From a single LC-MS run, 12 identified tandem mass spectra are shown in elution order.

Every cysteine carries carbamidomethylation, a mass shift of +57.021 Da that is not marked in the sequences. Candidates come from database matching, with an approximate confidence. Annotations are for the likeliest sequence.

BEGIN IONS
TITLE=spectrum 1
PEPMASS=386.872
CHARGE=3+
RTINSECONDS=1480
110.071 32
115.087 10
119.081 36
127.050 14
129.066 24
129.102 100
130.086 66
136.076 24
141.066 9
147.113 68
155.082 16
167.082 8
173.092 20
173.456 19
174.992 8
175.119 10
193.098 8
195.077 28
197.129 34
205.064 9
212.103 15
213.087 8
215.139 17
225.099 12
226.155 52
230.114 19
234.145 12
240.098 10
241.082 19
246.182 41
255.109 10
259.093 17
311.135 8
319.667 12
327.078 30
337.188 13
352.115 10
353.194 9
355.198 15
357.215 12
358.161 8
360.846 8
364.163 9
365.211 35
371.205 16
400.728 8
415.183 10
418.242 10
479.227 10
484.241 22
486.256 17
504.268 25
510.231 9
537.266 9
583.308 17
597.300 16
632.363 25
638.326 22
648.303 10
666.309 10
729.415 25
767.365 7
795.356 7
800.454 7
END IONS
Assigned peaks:
147.113	y1 +K
246.182	y2 +V
504.268	y4 +EE
632.363	y5 +K
729.415	y6 +P
365.211	y6^2
800.454	y7 +A
400.728	y7^2
230.114	b2 +TQ
129.102	y1-H2O
130.086	y1-NH3
357.215	y3-H2O
486.256	y4-H2O
212.103	b2-H2O
213.087	b2-NH3
767.365	b7-NH3
337.188	int PKE-H2O
355.198	int PKE
358.161	int EEV
484.241	int PKEE
583.308	int PKEEV
Matches:
- TQEAPKEEVK | 99%
From protein: Phosphoenolpyruvate-dependent sugar phosphotransferase system, EIIA 2 (fruA, D5RB98)

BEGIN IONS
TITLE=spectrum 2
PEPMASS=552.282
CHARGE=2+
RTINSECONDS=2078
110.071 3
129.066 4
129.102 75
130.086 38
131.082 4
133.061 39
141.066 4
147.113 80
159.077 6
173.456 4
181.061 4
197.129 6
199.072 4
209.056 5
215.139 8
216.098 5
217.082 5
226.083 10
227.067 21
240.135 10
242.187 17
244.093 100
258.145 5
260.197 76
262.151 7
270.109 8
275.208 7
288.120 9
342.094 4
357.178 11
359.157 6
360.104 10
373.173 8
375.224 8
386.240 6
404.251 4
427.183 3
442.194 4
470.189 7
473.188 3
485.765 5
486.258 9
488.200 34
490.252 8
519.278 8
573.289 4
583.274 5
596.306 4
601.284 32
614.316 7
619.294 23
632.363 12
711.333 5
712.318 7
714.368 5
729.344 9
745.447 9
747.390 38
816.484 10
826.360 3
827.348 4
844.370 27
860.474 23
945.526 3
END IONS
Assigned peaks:
147.113	y1 +K
260.197	y2 +I
375.224	y3 +D
490.252	y4 +D
619.294	y5 +E
747.390	y6 +K
860.474	y7 +I
244.093	b2 +DQ
357.178	b3 +I
614.316	b5 +KE
729.344	b6 +D
844.370	b7 +D
129.102	y1-H2O
130.086	y1-NH3
242.187	y2-H2O
601.284	y5-H2O
485.765	y8-H2O^2
486.258	y8-NH3^2
226.083	b2-H2O
227.067	b2-NH3
596.306	b5-H2O
711.333	b6-H2O
712.318	b6-NH3
826.360	b7-H2O
827.348	b7-NH3
216.098	a2
240.135	int KE-H2O
258.145	int KE
342.094	int EDD-H2O
360.104	int EDD
373.173	int KED
473.188	int EDDI
488.200	int KEDD
Matches:
- DQIKEDDIK | 99%
From protein: Corrinoid adenosyltransferase (HMPREF0397_0642, D5RBQ7)

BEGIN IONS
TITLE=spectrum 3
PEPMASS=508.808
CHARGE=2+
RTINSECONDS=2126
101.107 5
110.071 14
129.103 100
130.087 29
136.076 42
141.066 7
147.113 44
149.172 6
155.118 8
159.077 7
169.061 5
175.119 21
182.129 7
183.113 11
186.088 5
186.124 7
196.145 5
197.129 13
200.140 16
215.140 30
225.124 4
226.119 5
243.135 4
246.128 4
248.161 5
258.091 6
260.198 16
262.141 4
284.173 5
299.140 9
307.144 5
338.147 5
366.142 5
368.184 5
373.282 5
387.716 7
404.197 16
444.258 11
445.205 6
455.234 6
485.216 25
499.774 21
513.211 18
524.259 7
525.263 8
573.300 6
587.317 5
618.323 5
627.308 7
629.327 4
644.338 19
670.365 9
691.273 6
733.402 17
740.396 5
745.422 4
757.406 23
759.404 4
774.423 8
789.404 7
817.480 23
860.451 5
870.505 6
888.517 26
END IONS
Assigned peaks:
147.113	y1 +K
260.198	y2 +L
373.282	y3 +L
817.480	y8
888.517	y9 +A
200.140	b2 +KA
573.300	b6
644.338	b7 +A
870.505	b9 +LL
129.103	y1-H2O
130.087	y1-NH3
182.129	b2-H2O
183.113	b2-NH3
627.308	b7-NH3
740.396	b8-NH3
101.107	a1
Matches:
- KAGTTNALLK | 99%
From protein: TonB-dependent receptor plug domain protein (HMPREF0397_1632, D5REJ7)

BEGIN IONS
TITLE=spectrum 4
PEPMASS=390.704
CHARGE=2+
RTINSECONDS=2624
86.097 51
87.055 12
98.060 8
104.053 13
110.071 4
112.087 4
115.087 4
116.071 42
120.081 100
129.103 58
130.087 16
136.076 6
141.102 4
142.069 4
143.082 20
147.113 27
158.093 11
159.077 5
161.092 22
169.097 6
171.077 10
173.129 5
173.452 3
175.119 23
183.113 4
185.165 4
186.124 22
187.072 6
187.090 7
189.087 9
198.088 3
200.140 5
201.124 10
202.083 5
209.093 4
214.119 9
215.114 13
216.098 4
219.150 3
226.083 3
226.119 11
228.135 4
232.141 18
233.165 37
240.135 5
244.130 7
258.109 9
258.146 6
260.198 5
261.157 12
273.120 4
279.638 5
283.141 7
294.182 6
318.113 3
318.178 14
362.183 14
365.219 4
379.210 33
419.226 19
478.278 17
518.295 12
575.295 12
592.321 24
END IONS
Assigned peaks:
175.119	y1 +R
232.141	y2 +G
379.210	y3 +F
478.278	y4 +V
592.321	y5 +N
189.087	b2 +ST
158.093	y1-NH3
215.114	y2-NH3
362.183	y3-NH3
575.295	y5-NH3
171.077	b2-H2O
161.092	a2
87.055	N immonium
112.087	R-NH3 immonium
120.081	F immonium
Matches:
- STNVFGR | 99%
From protein: Autotransporter beta-domain protein (HMPREF0397_1159, D5RD74)

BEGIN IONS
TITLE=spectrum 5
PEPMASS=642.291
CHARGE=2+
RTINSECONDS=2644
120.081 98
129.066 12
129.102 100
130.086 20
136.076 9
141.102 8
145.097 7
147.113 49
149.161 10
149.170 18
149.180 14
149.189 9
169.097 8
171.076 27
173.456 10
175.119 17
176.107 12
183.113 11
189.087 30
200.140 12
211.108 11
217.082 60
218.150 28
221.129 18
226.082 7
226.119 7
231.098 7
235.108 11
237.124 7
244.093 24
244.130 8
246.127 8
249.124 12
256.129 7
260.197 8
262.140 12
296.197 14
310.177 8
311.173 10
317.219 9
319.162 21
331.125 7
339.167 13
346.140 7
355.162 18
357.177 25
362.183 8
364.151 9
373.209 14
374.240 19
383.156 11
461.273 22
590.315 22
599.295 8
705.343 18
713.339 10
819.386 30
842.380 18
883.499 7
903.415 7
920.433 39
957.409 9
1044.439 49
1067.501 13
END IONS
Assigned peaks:
147.113	y1 +K
218.150	y2 +A
317.219	y3 +V
374.240	y4 +G
461.273	y5 +S
590.315	y6 +E
705.343	y7 +D
819.386	y8 +N
920.433	y9 +T
1067.501	y10 +F
217.082	b2 +TD
364.151	b3 +F
129.102	y1-H2O
130.086	y1-NH3
200.140	y2-H2O
903.415	y9-NH3
346.140	b3-H2O
189.087	a2
221.129	int FT-CO
226.119	int SGV-H2O
244.130	int SGV
249.124	int FT
331.125	int TND
120.081	F immonium
Matches:
- TDFTNDESGVAK | 99%
From protein: Cof-like hydrolase (HMPREF0397_1290, D5RDK5)

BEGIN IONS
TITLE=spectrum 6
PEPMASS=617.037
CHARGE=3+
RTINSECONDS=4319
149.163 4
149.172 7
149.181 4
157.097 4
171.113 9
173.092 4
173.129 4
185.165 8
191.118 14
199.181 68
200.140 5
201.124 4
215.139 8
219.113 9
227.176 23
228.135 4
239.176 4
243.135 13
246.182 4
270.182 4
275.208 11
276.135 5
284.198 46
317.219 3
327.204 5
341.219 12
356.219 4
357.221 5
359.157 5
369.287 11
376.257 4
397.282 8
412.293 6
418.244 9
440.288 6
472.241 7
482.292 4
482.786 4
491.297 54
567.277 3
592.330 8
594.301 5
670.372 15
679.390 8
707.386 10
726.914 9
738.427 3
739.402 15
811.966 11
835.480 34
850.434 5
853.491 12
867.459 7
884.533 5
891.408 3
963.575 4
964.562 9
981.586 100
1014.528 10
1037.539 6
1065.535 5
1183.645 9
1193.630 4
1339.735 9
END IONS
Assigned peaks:
275.208	y2 +KK
884.533	y7
981.586	y8 +P
491.297	y8^2
1183.645	y10 +SD
592.330	y10^2
1339.735	y12 +GV
670.372	y12^2
726.914	y13^2 +I
811.966	y15^2 +GL
227.176	b2 +II
284.198	b3 +G
397.282	b4 +L
963.575	y8-H2O
964.562	y8-NH3
482.292	y8-H2O^2
482.786	y8-NH3^2
199.181	a2
369.287	a4
157.097	int GV
171.113	int IG
200.140	int NI-CO
228.135	int NI
270.182	int IGV
341.219	int GLIG
359.157	int GVSD
594.301	int PPREN
707.386	int PPRENI
738.427	int PRENIK
Matches:
- IIGLIGVSDPPRENIKK | 99%
From protein: Heavy metal translocating P-type ATPase (HMPREF0397_1123, D5RD38)

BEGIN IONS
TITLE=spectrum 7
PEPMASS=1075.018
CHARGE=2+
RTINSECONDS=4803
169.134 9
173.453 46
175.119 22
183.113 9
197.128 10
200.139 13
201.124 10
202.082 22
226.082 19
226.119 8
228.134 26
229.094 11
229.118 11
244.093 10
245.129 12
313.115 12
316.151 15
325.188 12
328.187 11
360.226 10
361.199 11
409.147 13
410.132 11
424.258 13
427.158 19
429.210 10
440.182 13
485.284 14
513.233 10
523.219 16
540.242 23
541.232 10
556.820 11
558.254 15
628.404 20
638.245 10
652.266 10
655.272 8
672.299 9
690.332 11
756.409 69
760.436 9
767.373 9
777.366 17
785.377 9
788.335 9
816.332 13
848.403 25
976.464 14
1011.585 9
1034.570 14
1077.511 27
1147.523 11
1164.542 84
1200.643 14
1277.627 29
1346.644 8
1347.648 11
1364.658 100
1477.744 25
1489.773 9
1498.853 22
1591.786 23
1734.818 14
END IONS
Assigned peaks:
175.119	y1 +R
361.199	y2 +W
690.332	y5 +NTN
777.366	y6 +S
848.403	y7 +A
976.464	y8 +Q
1077.511	y9 +T
1164.542	y10 +S
1277.627	y11 +I
1364.658	y12 +S
1477.744	y13 +I
1591.786	y14 +N
244.093	b2 +EN
558.254	b5 +SNL
672.299	b6 +N
785.377	b7 +I
1147.523	y10-NH3
1346.644	y12-H2O
226.082	b2-H2O
313.115	b3-H2O
427.158	b4-H2O
540.242	b5-H2O
541.232	b5-NH3
655.272	b6-NH3
767.373	b7-H2O
183.113	int IS-H2O
200.139	int NL-CO
201.124	int IS
202.082	int NS
228.134	int NL
429.210	int NSNL
1347.648	y12-H2O isotope
Matches:
- ENSNLNISISTQASNTNWR | 99%
From protein: Peptidase, U32 family (yegQ, D5RCV1)

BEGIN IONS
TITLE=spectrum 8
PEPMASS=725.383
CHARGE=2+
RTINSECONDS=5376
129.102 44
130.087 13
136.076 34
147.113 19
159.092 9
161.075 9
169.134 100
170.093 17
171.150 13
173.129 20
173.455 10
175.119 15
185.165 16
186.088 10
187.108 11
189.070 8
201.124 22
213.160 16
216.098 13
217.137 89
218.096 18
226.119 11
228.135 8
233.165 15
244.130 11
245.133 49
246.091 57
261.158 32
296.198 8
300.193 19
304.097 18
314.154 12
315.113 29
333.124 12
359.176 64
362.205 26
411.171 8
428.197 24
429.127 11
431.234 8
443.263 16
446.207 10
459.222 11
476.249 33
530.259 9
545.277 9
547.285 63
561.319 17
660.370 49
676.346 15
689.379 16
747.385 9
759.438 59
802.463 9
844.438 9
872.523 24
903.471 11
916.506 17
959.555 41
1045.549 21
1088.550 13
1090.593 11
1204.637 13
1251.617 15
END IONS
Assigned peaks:
147.113	y1 +K
261.158	y2 +N
362.205	y3 +T
476.249	y4 +N
547.285	y5 +A
660.370	y6 +I
759.438	y7 +V
872.523	y8 +I
959.555	y9 +S
1090.593	y10 +M
1204.637	y11 +N
245.133	b2 +LM
359.176	b3 +N
129.102	y1-H2O
130.087	y1-NH3
244.130	y2-NH3
459.222	y4-NH3
530.259	y5-NH3
217.137	a2
173.129	int SI-CO
185.165	int IV-CO
186.088	int AN
201.124	int SI
213.160	int IV
216.098	int NT
218.096	int MN-CO
246.091	int MN
300.193	int SIV
315.113	int NMS-H2O
333.124	int NMS
431.234	int MSIV
446.207	int NMSI
Matches:
- LMNMSIVIANTNK selected as M+1 | 90%

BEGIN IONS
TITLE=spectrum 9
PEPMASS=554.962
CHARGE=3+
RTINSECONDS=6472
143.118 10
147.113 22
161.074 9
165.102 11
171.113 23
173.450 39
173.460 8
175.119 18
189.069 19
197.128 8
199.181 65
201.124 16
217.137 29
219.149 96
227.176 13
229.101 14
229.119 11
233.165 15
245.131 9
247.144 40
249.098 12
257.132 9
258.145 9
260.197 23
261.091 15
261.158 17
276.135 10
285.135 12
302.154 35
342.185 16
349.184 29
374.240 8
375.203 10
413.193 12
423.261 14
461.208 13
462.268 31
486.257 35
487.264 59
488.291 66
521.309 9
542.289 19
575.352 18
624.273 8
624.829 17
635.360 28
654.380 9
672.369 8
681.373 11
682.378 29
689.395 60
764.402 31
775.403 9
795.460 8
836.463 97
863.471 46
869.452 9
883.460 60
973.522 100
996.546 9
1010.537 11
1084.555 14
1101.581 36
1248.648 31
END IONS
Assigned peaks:
175.119	y1 +R
349.184	y3 +SS
462.268	y4 +L
575.352	y5 +L
689.395	y6 +N
836.463	y7 +F
973.522	y8 +H
487.264	y8^2
1101.581	y9 +Q
1248.648	y10 +F
624.829	y10^2
681.373	y11^2 +I
775.403	y13^2 +GM
171.113	b2 +IG
302.154	b3 +M
672.369	y6-NH3
1084.555	y9-NH3
542.289	y9-H2O^2
143.118	a2
375.203	int FNL
413.193	int FQH
488.291	int FNLL
Matches:
- IGMIFQHFNLLSSR | 99%
From protein: Methionine import ATP-binding protein MetN (metN, Q8RFN2)

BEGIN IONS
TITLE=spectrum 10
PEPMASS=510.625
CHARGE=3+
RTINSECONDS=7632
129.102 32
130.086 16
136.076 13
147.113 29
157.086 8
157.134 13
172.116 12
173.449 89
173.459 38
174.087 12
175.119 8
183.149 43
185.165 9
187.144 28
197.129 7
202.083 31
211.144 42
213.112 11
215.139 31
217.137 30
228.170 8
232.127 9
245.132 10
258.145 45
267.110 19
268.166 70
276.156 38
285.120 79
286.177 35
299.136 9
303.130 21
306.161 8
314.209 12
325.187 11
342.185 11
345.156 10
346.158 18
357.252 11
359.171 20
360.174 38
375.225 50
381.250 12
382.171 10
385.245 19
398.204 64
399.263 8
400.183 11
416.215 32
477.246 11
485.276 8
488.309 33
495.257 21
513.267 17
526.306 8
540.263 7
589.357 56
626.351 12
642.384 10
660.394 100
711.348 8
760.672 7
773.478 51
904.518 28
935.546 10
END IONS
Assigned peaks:
147.113	y1 +K
276.156	y2 +E
375.225	y3 +V
488.309	y4 +L
589.357	y5 +T
660.394	y6 +A
773.478	y7 +I
904.518	y8 +M
202.083	b2 +NS
303.130	b3 +T
416.215	b4 +L
513.267	b5 +P
626.351	b6 +I
129.102	y1-H2O
130.086	y1-NH3
258.145	y2-H2O
286.177	y5-H2O^2
642.384	y6-H2O
285.120	b3-H2O
398.204	b4-H2O
495.257	b5-H2O
174.087	a2
485.276	a5
183.149	int LP-CO
187.144	int TL-CO
197.129	int TL-H2O
211.144	int LP
215.139	int TL
217.137	int IM-CO
245.132	int IM
314.209	int TLV
342.185	int PIM
385.245	int ATLV
399.263	int IATL
526.306	int PIMIA
Matches:
- NSTLPIMIATLVEK | 99%
From protein: UDP-N-acetylglucosamine 1-carboxyvinyltransferase (murA, Q8RIQ1)

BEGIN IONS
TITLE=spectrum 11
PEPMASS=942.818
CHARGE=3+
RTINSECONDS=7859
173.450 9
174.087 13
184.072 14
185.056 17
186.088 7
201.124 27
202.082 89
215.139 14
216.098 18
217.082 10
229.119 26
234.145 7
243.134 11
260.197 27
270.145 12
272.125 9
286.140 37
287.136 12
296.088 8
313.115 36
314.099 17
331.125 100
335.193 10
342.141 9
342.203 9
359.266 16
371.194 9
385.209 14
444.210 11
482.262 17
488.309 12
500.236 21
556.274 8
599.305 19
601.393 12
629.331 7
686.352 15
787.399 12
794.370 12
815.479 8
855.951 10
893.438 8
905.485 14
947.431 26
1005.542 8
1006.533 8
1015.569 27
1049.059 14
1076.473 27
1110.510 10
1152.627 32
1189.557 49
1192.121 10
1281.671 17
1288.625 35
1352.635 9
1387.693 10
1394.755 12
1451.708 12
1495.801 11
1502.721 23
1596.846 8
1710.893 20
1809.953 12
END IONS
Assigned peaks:
260.197	y2 +IK
359.266	y3 +V
488.309	y4 +E
601.393	y5 +L
1015.569	y9
1152.627	y10 +H
1281.671	y11 +E
1394.755	y12 +L
1495.801	y13 +T
1596.846	y14 +T
1710.893	y15 +N
855.951	y15^2
1809.953	y16 +V
905.485	y16^2
1005.542	y18^2 +SI
1049.059	y19^2 +S
1192.121	y22^2 +TNA
202.082	b2 +NS
331.125	b3 +E
444.210	b4 +I
184.072	b2-H2O
185.056	b2-NH3
313.115	b3-H2O
314.099	b3-NH3
174.087	a2
186.088	int NA
201.124	int SI
215.139	int IT
216.098	int TN
217.082	int SE
229.119	int EV
243.134	int EI
287.136	int TNA
342.203	int EVL
Matches:
- NSEITNASSIVNTTLEHGEEVLEVIK | 99%
From protein: Peptidase S8/S53 domain-containing protein (HMPREF0397_0469, D5RB84)

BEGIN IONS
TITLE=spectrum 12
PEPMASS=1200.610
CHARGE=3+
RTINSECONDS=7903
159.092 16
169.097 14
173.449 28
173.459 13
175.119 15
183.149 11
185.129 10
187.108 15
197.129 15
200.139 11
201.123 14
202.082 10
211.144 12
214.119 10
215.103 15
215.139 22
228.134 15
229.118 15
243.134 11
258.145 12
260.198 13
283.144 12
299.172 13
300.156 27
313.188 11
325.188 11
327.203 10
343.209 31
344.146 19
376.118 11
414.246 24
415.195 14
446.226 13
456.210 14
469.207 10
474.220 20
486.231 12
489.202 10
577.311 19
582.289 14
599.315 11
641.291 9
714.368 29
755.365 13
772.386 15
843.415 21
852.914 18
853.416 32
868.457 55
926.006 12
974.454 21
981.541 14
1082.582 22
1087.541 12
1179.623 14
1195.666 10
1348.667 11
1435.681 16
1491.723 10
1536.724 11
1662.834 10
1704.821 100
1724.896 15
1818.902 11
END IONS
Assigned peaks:
175.119	y1 +R
343.209	y3 +PA
414.246	y4 +A
577.311	y5 +Y
714.368	y6 +H
843.415	y7 +E
974.454	y8 +M
1087.541	y9 +L
1435.681	y12 +SFN
1536.724	y13 +T
1704.821	y15 +PA
852.914	y15^2
215.139	b2 +IT
474.220	b5 +DSG
772.386	b8 +INA
197.129	b2-H2O
456.210	b5-H2O
755.365	b8-NH3
446.226	a5
169.097	int PA
183.149	int LP-CO
185.129	int AL
200.139	int IN-CO
201.123	int DL-CO
202.082	int NS
211.144	int LP
214.119	int NV
228.134	int IN
229.118	int DL
258.145	int SGI
299.172	int INA
300.156	int IAD
327.203	int NVI
415.195	int NSNV
853.416	y15^2 isotope
Matches:
- ITDSGINALANSNVIADLLPATSFNLMEHYAPAR | 90%
From protein: Imidazolonepropionase (hutI, Q8RFG1)

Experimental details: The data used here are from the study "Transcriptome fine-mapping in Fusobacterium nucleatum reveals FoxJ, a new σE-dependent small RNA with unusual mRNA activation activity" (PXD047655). Sample source (organism): Fusobacterium nucleatum subsp. nucleatum ATCC 23726. Sample details: strain: ATCC 23726; material: cells; genome: NZ_CP028109.1. Proteins were digested with trypsin. Acquired on Orbitrap Fusion with HCD.